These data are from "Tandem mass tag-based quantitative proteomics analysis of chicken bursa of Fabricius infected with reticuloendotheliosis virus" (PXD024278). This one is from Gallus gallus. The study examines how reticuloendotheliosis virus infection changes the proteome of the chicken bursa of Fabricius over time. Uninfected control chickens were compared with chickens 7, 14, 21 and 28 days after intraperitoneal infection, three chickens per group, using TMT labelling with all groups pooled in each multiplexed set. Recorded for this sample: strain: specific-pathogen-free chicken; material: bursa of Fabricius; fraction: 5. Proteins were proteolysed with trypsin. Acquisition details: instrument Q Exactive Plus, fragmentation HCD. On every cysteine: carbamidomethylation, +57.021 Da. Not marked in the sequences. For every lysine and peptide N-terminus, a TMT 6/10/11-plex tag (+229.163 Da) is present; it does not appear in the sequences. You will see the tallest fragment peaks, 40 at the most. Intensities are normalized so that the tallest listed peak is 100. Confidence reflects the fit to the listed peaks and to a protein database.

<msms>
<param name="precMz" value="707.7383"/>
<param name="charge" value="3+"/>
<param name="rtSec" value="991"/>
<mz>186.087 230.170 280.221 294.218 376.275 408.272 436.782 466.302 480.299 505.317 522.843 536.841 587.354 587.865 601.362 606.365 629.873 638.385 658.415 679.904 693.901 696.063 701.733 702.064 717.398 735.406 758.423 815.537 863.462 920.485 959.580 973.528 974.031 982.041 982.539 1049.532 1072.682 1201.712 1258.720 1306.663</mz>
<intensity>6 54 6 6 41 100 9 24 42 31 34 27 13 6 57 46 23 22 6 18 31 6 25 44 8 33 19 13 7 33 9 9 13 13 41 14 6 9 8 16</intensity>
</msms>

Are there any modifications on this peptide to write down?
No reportable modification.

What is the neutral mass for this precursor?
(m/z − 1.00728) × 3 = 2120.193 Da.

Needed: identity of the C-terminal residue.
K, that is, lysine.

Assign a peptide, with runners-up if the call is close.
* KLDGSLEGQETEK (almost certain)

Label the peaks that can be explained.
internal GQ 186.087
intact tag 230.170
b1^2 294.218
y1 376.275
b3^2 408.272
b4^2 436.782
b5^2 480.299
y2 505.317
b6^2 536.841
b7^2 601.362
y3 606.365
b8^2 629.873
b9^2 693.901
parent-H2O^3 701.733
parent-NH3^3 702.064
y4-H2O 717.398
y4 735.406
b10^2 758.423
b3 815.537
y5 863.462
y6 920.485
y7 1049.532
b6 1072.682
b7 1201.712
y10 1306.663

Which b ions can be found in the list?
b1, b3, b4, b5, b6, b7, b8, b9 and b10.